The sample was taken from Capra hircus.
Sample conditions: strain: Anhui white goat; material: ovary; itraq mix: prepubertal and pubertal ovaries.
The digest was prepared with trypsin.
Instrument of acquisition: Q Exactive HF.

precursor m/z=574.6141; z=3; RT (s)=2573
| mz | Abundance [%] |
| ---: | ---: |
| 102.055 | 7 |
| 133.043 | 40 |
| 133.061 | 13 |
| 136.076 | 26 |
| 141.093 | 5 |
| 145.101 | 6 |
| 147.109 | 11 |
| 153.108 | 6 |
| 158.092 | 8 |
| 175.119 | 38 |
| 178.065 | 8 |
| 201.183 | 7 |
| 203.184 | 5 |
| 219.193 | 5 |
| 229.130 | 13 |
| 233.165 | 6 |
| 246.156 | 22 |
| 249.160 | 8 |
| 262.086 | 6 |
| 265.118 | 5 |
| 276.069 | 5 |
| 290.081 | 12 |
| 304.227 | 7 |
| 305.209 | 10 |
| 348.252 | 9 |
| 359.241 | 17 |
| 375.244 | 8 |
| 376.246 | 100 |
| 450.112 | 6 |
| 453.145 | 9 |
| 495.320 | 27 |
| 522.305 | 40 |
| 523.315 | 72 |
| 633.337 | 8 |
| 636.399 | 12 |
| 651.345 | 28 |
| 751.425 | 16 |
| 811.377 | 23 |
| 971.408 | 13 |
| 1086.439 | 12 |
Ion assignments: y1+ +R (175.119), y2+ +A (246.156), y3+ +I (359.241), y4+ +Y (522.305), y5+ +E (651.345), y6+ +C[Carbamidomethyl] (811.377), y7+ +C[Carbamidomethyl] (971.408), y8+ +D (1086.439), b1+ +[iTRAQ8plex]-A (376.246), b2+ +F (523.315), b3+ +L (636.399), b4+ +D (751.425), y1-NH3+ (158.092), y2-NH3+ (229.130), y5-H2O+ (633.337), a1+ (348.252), a2+ (495.320), int C[Carbamidomethyl]E-CO (262.086), int C[Carbamidomethyl]E (290.081), int C[Carbamidomethyl]C[Carbamidomethyl]E (450.112), int C[Carbamidomethyl]EY (453.145), immonium E (102.055), immonium C(cam) (133.043), immonium Y (136.076)
Top candidate: [iTRAQ8plex]-AFLDC[Carbamidomethyl]C[Carbamidomethyl]EYIAR
Conf.: near certain
Mods: an iTRAQ 8-plex tag on the N-terminus, carbamidomethylation on C5 and carbamidomethylation on C6
Theoretical neutral mass: 1720.8220 Da
Error: -0.9 ppm
Backbone bonds with an ion: 10 of 10